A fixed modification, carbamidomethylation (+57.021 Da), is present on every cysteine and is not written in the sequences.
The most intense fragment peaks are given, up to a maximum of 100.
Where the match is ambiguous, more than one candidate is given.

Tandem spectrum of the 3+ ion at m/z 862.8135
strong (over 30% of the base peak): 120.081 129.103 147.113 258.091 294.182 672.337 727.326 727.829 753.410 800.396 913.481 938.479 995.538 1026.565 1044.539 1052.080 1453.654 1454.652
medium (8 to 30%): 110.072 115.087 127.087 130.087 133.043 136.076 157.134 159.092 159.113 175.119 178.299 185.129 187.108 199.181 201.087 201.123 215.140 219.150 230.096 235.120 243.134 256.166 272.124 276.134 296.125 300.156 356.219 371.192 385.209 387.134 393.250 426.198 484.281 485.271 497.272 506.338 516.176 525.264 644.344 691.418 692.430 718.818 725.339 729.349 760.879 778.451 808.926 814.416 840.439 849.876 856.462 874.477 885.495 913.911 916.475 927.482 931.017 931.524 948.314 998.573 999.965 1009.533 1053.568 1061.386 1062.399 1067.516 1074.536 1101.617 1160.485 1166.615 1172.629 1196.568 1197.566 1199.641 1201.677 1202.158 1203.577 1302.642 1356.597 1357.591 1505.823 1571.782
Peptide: LAAEVLEIIEPHVKPGVTTGELDR
Posterior probability: 0.90
Mods: none
Calculated mass: 2585.4065 Da
Mass error: +4.7 ppm
Share of listed intensity explained: 25%
Backbone bonds with an ion: 11 of 23
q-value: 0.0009
Observed mass: 2585.419 Da
Order not fixed by the main ion series: L1-A2, I9-E10, P11-V13, P15-D23
Interpreted peaks:
110.072,Imm-H
157.134,a2+
175.119,y1+
185.129,b2+
256.166,b3+
272.124,int(AAE)
300.156,int(AEV)
356.219,int(LEI)
371.192,int(AAEV)
385.209,b4+
484.281,b5+
672.337,y6-H2O+
753.410,y14++
808.926,y15-H2O++
874.477,y16++
931.017,y17++
931.524,y17++ isotope
995.538,y18++
1044.539,y10+
1052.080,y19++
1101.617,y20++
1172.629,y11+
1505.823,y14+

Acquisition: Proteins were digested with trypsin. MS2 spectra: HCD, acquired on Orbitrap Fusion Lumos.